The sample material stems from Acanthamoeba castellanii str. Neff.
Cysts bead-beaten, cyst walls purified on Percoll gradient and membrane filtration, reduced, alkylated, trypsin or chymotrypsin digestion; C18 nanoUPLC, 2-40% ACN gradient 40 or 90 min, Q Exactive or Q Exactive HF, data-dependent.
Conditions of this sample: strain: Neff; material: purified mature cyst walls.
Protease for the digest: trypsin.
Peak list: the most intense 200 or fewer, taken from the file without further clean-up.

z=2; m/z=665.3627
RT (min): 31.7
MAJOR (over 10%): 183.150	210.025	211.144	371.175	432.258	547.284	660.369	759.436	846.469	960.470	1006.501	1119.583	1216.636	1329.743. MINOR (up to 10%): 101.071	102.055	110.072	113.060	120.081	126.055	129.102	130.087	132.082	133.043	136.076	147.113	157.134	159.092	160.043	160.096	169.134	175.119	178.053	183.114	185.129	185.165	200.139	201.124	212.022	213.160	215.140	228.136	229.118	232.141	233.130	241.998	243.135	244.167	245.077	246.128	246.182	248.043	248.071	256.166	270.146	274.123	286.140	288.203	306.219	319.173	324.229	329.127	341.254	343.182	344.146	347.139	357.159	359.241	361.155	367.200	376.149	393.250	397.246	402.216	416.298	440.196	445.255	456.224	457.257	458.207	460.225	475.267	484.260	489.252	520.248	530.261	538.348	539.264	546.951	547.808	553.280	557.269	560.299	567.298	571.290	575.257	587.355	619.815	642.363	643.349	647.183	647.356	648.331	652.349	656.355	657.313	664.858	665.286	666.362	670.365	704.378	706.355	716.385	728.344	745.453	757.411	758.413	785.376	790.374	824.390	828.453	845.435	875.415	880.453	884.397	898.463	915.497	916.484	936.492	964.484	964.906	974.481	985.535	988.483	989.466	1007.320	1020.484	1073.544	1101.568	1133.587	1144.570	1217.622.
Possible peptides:
1. LPIC[Carbamidomethyl]SVIDLSGR - 0.99
Mods: carbamidomethylation on C4; Theoretical neutral mass: 1328.7122 Da; Explained intensity: 62%; Cleavages seen: 11 of 11; Protein match: CBS domain containing protein (ACA1_088950, L8GVN6); Protein's organism: Acanthamoeba castellanii; Precursor neutral mass: 1328.711 Da; Residues whose order the peaks leave open: none
Marked peaks: immonium C(cam) at 133.04; y1 at 175.12; internal LS-H2O at 183.11; a2 at 183.15; internal VI-CO at 185.17; internal LS at 201.12; b2 at 211.14; internal VI at 213.16; internal ID at 229.12; y2 at 232.14; internal IC[Carbamidomethyl]-CO at 246.13; internal C[Carbamidomethyl]S at 248.07; internal IC[Carbamidomethyl] at 274.12; b3-H2O at 306.22; y3 at 319.17; b3 at 324.23; internal C[Carbamidomethyl]SV-H2O at 329.13; internal C[Carbamidomethyl]SV at 347.14; internal IC[Carbamidomethyl]S at 361.16; internal PIC[Carbamidomethyl] at 371.18; y4 at 432.26; internal PIC[Carbamidomethyl]S at 458.21; internal IC[Carbamidomethyl]SV at 460.23; b4 at 484.26; y5-NH3 at 530.26; y5 at 547.28; b5-H2O at 553.28; y10^2+ at 560.30; b5 at 571.29; y6-H2O at 642.36; y6-NH3 at 643.35; b6-H2O at 652.35; precursor-H2O^2+ at 656.36; y6 at 660.37; b6 at 670.37; y7 at 759.44; y8-H2O at 828.45; y8 at 846.47; b8-H2O at 880.45; b8 at 898.46; y9-H2O at 988.48; y9-NH3 at 989.47; y9 at 1006.50; y10-H2O at 1101.57; y10 at 1119.58; y11 at 1216.64